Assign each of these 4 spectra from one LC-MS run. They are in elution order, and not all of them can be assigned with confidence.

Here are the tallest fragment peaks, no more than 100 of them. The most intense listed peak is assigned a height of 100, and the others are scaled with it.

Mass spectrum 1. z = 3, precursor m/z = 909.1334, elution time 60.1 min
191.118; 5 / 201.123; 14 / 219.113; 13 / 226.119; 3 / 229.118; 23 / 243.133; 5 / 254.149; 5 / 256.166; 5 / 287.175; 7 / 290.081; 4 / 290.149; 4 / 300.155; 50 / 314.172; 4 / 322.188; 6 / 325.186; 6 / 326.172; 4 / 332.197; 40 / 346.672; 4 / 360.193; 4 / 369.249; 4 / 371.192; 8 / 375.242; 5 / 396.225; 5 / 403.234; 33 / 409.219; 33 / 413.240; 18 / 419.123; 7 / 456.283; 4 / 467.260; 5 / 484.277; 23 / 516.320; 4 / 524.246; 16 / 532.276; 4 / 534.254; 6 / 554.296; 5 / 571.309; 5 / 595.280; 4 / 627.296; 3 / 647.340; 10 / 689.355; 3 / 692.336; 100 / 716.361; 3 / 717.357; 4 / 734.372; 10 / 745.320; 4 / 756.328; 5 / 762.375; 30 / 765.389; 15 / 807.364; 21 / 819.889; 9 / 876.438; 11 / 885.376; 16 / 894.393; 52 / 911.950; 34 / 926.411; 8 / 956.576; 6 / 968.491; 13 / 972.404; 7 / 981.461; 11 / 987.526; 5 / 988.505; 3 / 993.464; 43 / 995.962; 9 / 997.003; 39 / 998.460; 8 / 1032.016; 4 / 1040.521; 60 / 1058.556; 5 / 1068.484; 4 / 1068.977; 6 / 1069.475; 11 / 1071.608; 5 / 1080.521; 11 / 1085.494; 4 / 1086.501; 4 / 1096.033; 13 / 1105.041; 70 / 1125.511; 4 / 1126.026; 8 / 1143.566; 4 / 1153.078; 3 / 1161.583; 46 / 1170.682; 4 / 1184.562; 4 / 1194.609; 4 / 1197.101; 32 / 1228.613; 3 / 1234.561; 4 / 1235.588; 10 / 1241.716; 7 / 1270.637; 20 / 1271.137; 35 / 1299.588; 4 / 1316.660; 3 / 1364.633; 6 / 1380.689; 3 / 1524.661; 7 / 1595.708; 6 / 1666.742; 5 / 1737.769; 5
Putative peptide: AIFALESGIAIDTGRLDTDNTLFDR with an M+1 precursor
P(correct): 0.99
Other possibilities: none close
Calculated mass: 2723.3766 Da
Matched intensity: 47%
Matched peaks:
219.113  y(3)++
290.149  y(2)+
300.155  AID internal
314.172  ALE internal
332.197  b(3)+
375.242  a(4)+
403.234  b(4)+
413.240  IAID internal
516.320  b(5)+
762.375  y(13)++
765.389  y(6)+
819.889  y(14)++
876.438  y(15)++
911.950  y(16)++
968.491  y(17)++
981.461  y(8)+
997.003  y(18)++
1040.521  y(19)++
1096.033  y(20)-H2O++
1105.041  y(20)++
1153.078  y(21)-NH3++
1161.583  y(21)++
1197.101  y(22)++
1270.637  y(23)++
1271.137  y(23)++ iso1

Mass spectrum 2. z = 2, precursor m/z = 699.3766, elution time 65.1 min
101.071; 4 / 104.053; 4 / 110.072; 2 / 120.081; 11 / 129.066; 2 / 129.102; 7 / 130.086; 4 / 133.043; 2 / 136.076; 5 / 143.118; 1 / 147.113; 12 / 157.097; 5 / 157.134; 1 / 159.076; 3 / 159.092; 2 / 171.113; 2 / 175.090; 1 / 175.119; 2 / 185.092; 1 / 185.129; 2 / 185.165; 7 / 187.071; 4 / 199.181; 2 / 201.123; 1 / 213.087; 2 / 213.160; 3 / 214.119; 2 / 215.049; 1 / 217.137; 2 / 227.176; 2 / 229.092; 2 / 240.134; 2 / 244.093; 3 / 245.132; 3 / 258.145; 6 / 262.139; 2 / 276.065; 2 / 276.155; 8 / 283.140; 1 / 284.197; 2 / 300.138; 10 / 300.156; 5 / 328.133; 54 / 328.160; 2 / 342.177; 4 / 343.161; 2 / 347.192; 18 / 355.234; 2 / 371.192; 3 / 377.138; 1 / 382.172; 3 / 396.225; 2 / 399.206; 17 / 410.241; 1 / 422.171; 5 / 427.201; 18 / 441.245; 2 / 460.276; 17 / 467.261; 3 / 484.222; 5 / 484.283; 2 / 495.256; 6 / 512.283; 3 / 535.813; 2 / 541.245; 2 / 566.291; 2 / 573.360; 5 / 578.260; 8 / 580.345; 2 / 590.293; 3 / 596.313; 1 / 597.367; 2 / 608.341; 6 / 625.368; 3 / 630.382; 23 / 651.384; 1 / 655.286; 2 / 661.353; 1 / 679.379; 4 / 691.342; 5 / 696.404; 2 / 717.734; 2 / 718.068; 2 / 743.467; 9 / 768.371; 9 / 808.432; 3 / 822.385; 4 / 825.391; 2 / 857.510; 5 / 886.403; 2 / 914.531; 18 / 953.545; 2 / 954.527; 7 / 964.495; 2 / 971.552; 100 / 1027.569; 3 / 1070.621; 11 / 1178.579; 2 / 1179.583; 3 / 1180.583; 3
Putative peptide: C(pyrocam)ALVGGNLGLLAEK
P(correct): 0.75
Other possibilities: none close
Matched peaks:
129.102  y(1)-H2O+
130.086  y(1)-NH3+
143.118  LG-CO internal
147.113  y(1)+
157.097  VG internal
157.134  AL-CO internal
171.113  LG internal
185.129  AL internal
185.165  LV-CO internal
199.181  LL-CO internal
213.160  LV internal
214.119  VGG internal
215.049  b(2)+
227.176  LL internal
229.092  GGN internal
258.145  y(2)-H2O+
276.155  y(2)+
284.197  ALV internal
300.138  a(3)+
328.133  b(3)+
328.160  VGGN internal
342.177  GGNL internal
347.192  y(3)+
355.234  GLLA internal
399.206  a(4)+
427.201  b(4)+
460.276  y(4)+
484.222  b(5)+
535.813  y(11)++
541.245  b(6)+
573.360  y(5)+
630.382  y(6)+
655.286  b(7)+
743.467  y(7)+
768.371  b(8)+
825.391  b(9)+
857.510  y(8)+
914.531  y(9)+
953.545  y(10)-H2O+
954.527  y(10)-NH3+
971.552  y(10)+
1070.621  y(11)+

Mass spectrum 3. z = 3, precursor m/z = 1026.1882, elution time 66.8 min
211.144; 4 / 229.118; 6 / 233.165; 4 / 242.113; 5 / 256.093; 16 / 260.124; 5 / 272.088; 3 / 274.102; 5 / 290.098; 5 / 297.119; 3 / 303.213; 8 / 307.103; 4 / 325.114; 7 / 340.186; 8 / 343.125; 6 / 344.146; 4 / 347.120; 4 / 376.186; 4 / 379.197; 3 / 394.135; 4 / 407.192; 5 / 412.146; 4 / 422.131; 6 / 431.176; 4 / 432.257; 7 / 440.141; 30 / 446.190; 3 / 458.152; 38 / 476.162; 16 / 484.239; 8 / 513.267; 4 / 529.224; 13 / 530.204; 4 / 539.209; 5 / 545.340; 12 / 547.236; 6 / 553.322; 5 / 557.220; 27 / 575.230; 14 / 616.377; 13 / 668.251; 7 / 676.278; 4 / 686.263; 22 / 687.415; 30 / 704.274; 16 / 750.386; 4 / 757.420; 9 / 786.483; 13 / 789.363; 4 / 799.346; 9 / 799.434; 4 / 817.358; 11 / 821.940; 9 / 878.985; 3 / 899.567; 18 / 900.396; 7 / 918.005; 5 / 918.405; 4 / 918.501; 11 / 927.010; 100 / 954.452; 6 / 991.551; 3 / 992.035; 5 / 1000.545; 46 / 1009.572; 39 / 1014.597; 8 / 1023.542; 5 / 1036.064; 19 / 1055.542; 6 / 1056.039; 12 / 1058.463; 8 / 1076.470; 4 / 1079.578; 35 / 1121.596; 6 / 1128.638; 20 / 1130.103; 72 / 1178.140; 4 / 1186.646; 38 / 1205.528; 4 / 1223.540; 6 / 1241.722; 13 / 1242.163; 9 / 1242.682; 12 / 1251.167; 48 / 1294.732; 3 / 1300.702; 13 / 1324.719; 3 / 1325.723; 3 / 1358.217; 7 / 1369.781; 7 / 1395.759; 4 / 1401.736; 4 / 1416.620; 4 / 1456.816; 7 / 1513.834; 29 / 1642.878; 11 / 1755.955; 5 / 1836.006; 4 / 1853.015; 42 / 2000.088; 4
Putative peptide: EGSSDVEITSAFPLEGSQLNDLVAALERK with an M+1 precursor
P(correct): 0.99
Other possibilities: none close
Calculated mass: 3074.5408 Da
Matched intensity: 81%
Protein: ATP synthase subunit delta (atpH, Q0K5M4)
Position in protein: 107-135
Protein's organism: Cupriavidus necator
Matched peaks:
211.144  PL internal
229.118  VE internal
242.113  TSA-H2O internal
256.093  b(3)-H2O+
260.124  TSA internal
272.088  SSD-H2O internal
274.102  b(3)+
290.098  SSD internal
303.213  y(2)+
340.186  PLE internal
343.125  b(4)-H2O+
344.146  DVE internal
347.120  GSSD internal
407.192  TSAF internal
431.176  SDVE internal
432.257  y(3)+
458.152  b(5)-H2O+
476.162  b(5)+
484.239  PLEGS internal
545.340  y(4)+
547.236  a(6)+
557.220  b(6)-H2O+
575.230  b(6)+
616.377  y(5)+
676.278  a(7)+
686.263  b(7)-H2O+
687.415  y(6)+
704.274  b(7)+
757.420  y(14)++
786.483  y(7)+
789.363  a(8)+
799.346  b(8)-H2O+
817.358  b(8)+
821.940  y(15)++
899.567  y(8)+
900.396  b(9)-H2O+
918.005  y(17)-H2O++
918.405  b(9)+
918.501  y(17)-NH3++
927.010  y(17)++
992.035  y(18)-NH3++
1000.545  y(18)++
1014.597  y(9)+
1036.064  y(19)++
1058.463  b(11)-H2O+
1076.470  b(11)+
1079.578  y(20)++
1121.596  y(21)-NH3++
1128.638  y(10)+
1130.103  y(21)++
1178.140  y(22)-NH3++
1186.646  y(22)++
1205.528  b(12)-H2O+
1223.540  b(12)+
1241.722  y(11)+
1242.163  y(23)-H2O++
1251.167  y(23)++
1300.702  y(24)++
1358.217  y(25)++
1369.781  y(12)+
1401.736  y(26)++
1456.816  y(13)+
1513.834  y(14)+
1642.878  y(15)+
1755.955  y(16)+
1853.015  y(17)+
2000.088  y(18)+

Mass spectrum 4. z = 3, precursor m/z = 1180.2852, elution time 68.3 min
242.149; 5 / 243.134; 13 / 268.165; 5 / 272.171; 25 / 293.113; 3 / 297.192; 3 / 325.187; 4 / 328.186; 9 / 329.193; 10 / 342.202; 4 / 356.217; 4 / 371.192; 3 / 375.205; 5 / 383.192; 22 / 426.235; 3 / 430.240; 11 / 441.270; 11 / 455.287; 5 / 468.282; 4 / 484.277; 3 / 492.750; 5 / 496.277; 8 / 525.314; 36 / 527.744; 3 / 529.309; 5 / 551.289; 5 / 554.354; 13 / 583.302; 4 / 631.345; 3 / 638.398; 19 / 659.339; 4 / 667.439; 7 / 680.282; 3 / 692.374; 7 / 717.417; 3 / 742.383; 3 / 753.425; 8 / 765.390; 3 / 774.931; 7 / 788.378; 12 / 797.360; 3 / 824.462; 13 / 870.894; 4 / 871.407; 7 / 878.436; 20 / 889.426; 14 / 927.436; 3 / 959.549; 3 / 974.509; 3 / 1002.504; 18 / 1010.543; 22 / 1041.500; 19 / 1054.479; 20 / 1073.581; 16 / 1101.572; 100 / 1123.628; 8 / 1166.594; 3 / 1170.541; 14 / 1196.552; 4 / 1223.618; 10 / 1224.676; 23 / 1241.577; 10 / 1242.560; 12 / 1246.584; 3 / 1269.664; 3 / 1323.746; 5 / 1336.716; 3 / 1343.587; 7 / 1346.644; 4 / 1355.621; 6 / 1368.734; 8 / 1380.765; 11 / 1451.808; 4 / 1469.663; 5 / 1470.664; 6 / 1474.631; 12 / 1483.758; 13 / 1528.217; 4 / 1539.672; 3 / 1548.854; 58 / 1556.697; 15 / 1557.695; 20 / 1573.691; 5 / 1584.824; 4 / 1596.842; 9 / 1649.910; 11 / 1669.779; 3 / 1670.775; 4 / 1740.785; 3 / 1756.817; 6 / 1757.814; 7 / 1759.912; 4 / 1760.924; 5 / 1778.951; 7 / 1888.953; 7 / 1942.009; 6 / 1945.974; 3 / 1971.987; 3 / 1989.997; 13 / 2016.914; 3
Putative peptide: RAETQAMTLVPAVDIYETPAGVTLWADLPGVPR with an M+1 precursor
P(correct): 0.98
Other possibilities: none close
Calculated mass: 3536.8337 Da
Matched intensity: 61%
Protein: Hsp20/alpha crystallin family protein (ibpA2, Q0KBR2)
Position in protein: 27-59
Protein's organism: Cupriavidus necator
Matched peaks:
268.165  VPA internal
272.171  y(2)+
293.113  YE internal
325.187  PAGV internal
328.186  VDI internal
329.193  a(3)+
383.192  PAVD internal
426.235  PAGVT internal
492.750  b(9)-H2O++
496.277  PAVDI internal
525.314  y(5)+
551.289  b(10)++
638.398  y(6)+
659.339  PAVDIY internal
742.383  b(14)++
753.425  y(7)+
774.931  y(15)++
788.378  b(7)+
824.462  y(8)+
871.407  b(8)-H2O+
889.426  b(8)+
974.509  a(9)+
1002.504  b(9)+
1010.543  y(9)+
1073.581  a(10)+
1101.572  b(10)+
1123.628  y(10)+
1224.676  y(11)+
1269.664  b(12)+
1323.746  y(12)+
1368.734  b(13)+
1380.765  y(13)+
1451.808  y(14)+
1483.758  b(14)+
1548.854  y(15)+
1596.842  b(15)+
1649.910  y(16)+
1759.912  b(16)+
1760.924  y(17)-H2O+
1778.951  y(17)+
1888.953  b(17)+
1942.009  y(18)+
1971.987  b(18)-H2O+
1989.997  b(18)+

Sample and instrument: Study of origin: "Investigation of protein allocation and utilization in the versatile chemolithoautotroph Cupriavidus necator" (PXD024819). Species sampled: Cupriavidus necator H16. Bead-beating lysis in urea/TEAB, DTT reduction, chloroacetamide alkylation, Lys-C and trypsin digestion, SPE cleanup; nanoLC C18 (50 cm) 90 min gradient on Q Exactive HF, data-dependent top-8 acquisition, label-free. Recorded for this sample: strain: H16 (DSM 428); genome: GCA_000009285.2; material: whole cells; setting: chemostat steady state; medium: minimal medium, ammonium limitation (fructose carbon source); dilution rate: 0.20 per hour. Peptides were generated by digestion with trypsin. MS instrument: Q Exactive HF | fragmentation: HCD.